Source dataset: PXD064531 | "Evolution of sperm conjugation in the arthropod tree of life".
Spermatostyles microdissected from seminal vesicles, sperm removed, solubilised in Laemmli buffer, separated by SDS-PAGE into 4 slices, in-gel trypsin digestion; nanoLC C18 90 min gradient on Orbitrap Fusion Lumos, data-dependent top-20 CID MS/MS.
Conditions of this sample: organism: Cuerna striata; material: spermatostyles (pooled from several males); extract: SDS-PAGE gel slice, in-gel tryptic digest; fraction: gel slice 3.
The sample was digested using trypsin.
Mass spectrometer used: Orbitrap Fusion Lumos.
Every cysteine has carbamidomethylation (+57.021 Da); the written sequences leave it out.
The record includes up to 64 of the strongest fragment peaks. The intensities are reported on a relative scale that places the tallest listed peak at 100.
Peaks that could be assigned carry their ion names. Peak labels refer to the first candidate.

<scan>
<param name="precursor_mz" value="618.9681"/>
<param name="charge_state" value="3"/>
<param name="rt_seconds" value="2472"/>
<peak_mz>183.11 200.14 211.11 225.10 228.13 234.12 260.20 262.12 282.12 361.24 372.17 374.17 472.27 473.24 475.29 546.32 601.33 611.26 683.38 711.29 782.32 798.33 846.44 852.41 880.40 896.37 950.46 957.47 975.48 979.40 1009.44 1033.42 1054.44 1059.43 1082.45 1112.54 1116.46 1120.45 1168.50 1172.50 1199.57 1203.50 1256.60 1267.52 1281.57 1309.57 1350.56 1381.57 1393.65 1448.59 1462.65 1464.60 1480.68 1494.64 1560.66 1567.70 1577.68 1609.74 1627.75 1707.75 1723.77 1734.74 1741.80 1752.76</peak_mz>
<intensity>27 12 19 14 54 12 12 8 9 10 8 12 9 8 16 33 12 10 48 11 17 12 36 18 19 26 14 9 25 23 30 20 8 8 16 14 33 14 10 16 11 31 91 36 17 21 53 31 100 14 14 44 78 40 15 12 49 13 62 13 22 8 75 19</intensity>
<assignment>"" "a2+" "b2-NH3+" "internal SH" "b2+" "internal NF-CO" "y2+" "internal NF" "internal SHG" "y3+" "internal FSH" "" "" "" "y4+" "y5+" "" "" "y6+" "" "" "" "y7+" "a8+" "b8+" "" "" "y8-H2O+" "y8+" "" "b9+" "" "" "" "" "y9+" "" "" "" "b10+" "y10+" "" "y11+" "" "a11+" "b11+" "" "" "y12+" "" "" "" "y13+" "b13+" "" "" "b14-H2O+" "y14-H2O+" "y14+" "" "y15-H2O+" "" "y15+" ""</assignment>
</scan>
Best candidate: LNFSHGSHEYHANTIK
Chance of being right: 99%
Modified residues: none | Mass error: +0.8 ppm | Explained intensity: 63% | Cleavages seen: 14 of 15 | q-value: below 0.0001 | Source protein: Pyruvate kinase (g.25095, A0A1B6G1K6) | Neutral mass: 1853.882 Da | Order not fixed by the main ion series: I15-K16